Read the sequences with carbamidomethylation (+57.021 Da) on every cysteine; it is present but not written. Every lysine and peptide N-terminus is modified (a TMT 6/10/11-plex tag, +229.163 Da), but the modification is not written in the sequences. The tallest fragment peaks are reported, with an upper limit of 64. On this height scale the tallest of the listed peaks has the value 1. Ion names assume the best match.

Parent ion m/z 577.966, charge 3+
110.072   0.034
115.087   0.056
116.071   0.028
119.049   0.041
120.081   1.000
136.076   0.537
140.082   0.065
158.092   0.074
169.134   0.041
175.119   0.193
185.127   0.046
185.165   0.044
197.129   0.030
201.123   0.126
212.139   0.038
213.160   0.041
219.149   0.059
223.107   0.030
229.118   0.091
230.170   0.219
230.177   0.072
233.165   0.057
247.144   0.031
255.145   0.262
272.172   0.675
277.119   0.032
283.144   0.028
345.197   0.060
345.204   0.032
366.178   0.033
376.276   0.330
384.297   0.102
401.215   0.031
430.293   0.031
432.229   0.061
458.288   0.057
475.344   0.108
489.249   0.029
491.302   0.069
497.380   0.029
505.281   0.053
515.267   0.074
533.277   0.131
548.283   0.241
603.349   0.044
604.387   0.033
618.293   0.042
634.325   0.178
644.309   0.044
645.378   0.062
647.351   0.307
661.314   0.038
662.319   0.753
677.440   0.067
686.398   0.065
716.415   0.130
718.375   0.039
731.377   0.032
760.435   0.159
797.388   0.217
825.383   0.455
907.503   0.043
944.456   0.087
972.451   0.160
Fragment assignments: 175.119 y1 +R, 272.172 y2 +P, 401.215 y3 +E, 548.283 y4 +F, 647.351 y5 +V, 760.435 y6 +I, 907.503 y7 +F, 345.197 b1 +D, 432.229 b2 +S, 533.277 b3 +T, 662.319 b4 +E, 825.383 b5 +Y, 972.451 b6 +F, 158.092 y1-NH3, 255.145 y2-NH3, 515.267 b3-H2O, 644.309 b4-H2O, 505.281 a3, 634.325 a4, 797.388 a5, 944.456 a6, 185.165 int(IV-CO), 213.160 int(IV), 219.149 int(VF-CO), 247.144 int(VF), 277.119 int(FE), 120.081 imm F, 136.076 imm Y, 230.170 cleaved tag
Assignment: DSTEYFIVFEPR [near certain]
Cleavages seen: 11 of 11; Protein: Structural maintenance of chromosomes flexible hinge domain-containing protein 1 (SMCHD1, A6NHR9); Protein's organism: Homo sapiens; Precursor neutral mass: 1730.876 Da

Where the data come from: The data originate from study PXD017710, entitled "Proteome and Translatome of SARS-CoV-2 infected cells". organism=Homo sapiens. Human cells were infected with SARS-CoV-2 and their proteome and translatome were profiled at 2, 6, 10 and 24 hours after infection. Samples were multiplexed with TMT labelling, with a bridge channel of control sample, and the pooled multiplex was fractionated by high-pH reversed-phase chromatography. Recorded for this sample: run type: fraction series; material: cells; fraction: 3. Proteins were proteolysed with trypsin. The instrument was Q Exactive HF, and the fragmentation method was HCD.